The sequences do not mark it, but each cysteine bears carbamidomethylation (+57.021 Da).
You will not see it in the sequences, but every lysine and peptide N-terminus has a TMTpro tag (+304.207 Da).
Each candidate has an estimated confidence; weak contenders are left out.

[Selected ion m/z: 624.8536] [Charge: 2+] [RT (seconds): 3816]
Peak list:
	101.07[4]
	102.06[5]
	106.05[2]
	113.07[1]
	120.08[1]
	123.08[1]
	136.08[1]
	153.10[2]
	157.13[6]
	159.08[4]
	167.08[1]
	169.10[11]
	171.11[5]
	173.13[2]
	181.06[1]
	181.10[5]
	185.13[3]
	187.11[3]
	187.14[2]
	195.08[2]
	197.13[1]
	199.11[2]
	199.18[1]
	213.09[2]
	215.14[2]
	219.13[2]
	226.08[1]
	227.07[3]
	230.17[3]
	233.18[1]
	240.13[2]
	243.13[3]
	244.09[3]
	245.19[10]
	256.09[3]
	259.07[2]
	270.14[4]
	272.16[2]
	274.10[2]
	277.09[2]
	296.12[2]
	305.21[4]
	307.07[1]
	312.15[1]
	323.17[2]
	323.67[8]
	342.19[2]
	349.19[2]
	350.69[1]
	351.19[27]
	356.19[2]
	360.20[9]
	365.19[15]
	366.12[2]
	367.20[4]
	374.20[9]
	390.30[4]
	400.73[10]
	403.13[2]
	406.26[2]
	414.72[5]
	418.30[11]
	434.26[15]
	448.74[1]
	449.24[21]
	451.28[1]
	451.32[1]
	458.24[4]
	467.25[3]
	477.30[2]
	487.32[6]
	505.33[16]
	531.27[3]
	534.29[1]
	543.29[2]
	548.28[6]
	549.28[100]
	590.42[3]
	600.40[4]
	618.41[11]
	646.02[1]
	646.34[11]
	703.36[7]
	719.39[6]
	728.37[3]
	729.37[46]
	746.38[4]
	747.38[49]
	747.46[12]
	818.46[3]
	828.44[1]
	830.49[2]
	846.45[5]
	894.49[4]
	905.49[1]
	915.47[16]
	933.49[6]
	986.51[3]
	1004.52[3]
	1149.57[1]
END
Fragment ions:
102.06,imm E
157.13,AL-28 internal
159.08,SA internal
169.10,VS-18 internal
171.11,PT-28 internal
181.10,PT-18 internal
185.13,AL internal
187.11,VS internal
199.11,PT internal
213.09,DP internal
245.19,y2
272.16,SAL internal
305.21,intact tag
406.26,a1
434.26,b1
531.27,b2-18
549.28,b2
646.34,b3
719.39,a4
729.37,b4-18
747.38,b4
818.46,a5
828.44,b5-18
846.45,b5
905.49,a6
915.47,b6-18
933.49,b6
986.51,b7-18
1004.52,b7
Possible sequences:
* EDPTVSALL: 0.99
Mods: only the fixed ones; Formula: C49[13C]7H94N10[15N]2O19; Calculated mass: 1247.6934 Da; Error: -0.6 ppm; Share of listed intensity explained: 53%; Backbone bonds with an ion: 7 of 8; Species: Homo sapiens; Residues the ladder does not order: none

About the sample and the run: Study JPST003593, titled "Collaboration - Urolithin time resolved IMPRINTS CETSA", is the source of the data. Organism of origin: Homo sapiens. Time-resolved IMPRINTS-CETSA was used to profile changes in protein thermal stability and abundance in HEK293 cells treated with urolithin. Cells from three biological replicates treated with DMSO or urolithin for 30 min, 2 h, 6 h and 12 h were heated and multiplexed with TMT16 labels, and each multiplex was fractionated before LC-MS. Sample details: strain: HEK293; material: cells; fraction: 2. Protease for the digest: trypsin. Mass spectrometer Q Exactive, fragmentation HCD.